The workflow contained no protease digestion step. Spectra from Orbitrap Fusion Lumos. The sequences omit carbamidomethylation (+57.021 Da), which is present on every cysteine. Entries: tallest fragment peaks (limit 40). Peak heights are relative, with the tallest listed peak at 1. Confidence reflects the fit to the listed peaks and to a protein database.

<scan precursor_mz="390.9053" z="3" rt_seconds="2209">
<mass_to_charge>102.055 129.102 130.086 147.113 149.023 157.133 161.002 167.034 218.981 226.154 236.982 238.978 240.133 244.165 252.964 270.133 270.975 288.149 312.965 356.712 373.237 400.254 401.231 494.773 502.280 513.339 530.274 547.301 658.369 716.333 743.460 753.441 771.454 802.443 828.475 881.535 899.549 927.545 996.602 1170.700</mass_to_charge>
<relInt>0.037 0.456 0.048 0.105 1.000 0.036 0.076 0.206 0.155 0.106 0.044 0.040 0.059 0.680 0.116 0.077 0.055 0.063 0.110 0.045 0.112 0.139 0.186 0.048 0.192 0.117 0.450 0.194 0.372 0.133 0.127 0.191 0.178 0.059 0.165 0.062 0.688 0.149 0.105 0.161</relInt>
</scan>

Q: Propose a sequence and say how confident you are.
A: RMLEKLGVPK (confidence 0.99)

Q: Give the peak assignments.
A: 102.055 [imm. E], 129.102 [y1-H2O], 130.086 [y1-NH3], 147.113 [y1], 226.154 [y2-H2O], 244.165 [y2], 288.149 [b2], 373.237 [a3], 400.254 [y4], 401.231 [b3], 502.280 [a4], 513.339 [y5], 530.274 [b4], 658.369 [b5], 743.460 [a6], 753.441 [b6-H2O], 771.454 [b6], 828.475 [b7], 899.549 [a8], 927.545 [b8], 1170.700 [precursor]

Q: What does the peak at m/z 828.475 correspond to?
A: What appears at m/z 828.475 is b7, namely the first 7 residues (RMLEKLG), charge 1+.

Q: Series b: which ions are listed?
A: b2, b3, b4, b5, b6, b7 and b8.

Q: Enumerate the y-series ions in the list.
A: y1, y2, y4 and y5.

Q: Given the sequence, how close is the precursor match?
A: The calculated m/z equals 390.9058; accordingly, the error equals -1.2 ppm.